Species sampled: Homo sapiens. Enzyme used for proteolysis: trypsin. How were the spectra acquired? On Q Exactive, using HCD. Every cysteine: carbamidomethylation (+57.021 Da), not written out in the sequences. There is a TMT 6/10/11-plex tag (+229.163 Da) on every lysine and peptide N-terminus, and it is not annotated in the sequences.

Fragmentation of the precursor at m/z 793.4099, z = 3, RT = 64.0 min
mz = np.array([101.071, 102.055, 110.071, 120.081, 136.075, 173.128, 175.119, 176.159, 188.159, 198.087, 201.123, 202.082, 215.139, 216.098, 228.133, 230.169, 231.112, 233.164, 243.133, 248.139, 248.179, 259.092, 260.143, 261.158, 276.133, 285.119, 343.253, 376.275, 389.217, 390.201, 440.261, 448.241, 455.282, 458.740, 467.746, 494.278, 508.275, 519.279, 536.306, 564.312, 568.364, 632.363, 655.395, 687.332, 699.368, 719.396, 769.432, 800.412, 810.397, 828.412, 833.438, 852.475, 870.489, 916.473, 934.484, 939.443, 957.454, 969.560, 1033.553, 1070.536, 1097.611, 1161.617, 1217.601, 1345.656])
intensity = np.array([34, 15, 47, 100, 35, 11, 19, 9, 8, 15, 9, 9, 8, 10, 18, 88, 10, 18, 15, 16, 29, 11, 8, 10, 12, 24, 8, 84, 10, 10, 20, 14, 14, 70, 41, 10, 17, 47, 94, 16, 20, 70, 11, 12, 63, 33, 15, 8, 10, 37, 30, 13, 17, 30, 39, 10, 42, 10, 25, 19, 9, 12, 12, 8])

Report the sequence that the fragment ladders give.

Precursor at m/z 793.4099 and 3+, hence neutral mass 2377.208 Da.

In the y series, reading runs from the C-terminus and begins at water plus a proton (19.018):
y1 376.275: +357.257 = K(+229.16)
y2 536.306: +160.031 = C(+57.02)
y3 699.368: +163.062 = Y
y4 828.412: +129.044 = E
y5 957.454: +129.042 = E
y6 1070.536: +113.082 = L/I
y7 1217.601: +147.065 = F
y8 1345.656: +128.055 = Q
MH+ exceeds the last y ion by 1032.56, corresponding to residues not identified by this step

b series, N-terminal residue first, counted from a proton (1.007):
b2 448.241: +447.234 = maybe A + M(+15.99), or M + S, after taking off the terminal +229.16; order not shown
b3 519.279: +71.038 = A
b4 632.363: +113.084 = L/I
b5 719.396: +87.033 = S
b6 833.438: +114.042 = N
b7 934.484: +101.046 = T
b8 1033.553: +99.069 = V
b9 1161.617: +128.064 = Q

Together the steps give [gap 447.234]ALSNTVQFLEEYCK, with each open stretch written as its mass. I and L are not distinguished.

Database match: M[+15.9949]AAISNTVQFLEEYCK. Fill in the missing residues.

447.234: [+229.1629]-M[+15.9949]A, 447.235 by calculation
Its calculated mass is 2377.206 Da, and the precursor gives 2377.208.

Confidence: very strong
Annotation: y1 376.275, y2 536.306, y3 699.368, y4 828.412, y5 957.454, y6 1070.536, y7 1217.601, y8 1345.656, b2 448.241, b3 519.279, b4 632.363, b5 719.396, b6 833.438, b7 934.484, b8 1033.553, b9 1161.617, y2-17^2+ 260.143, y4-18 810.397, y5-18 939.443, b3-64 455.282, b4-64 568.364, b5-64 655.395, b7-64 870.489, b7-18 916.473, b8-64 969.560, b9-64 1097.611, int. IS-28 173.128, int. NT-18 198.087, int. IS 201.123, int. SN 202.082, int. LE-28 215.139, int. NT 216.098, int. VQ 228.133, int. FL-28 233.164, int. LE 243.133, int. QF-28 248.139, int. EE 259.092, int. FL 261.158, int. QF 276.133, int. QFL 389.217, int. FLE 390.201, Q immonium 101.071, E immonium 102.055, F immonium 120.081, Y immonium 136.075, whole tag 230.169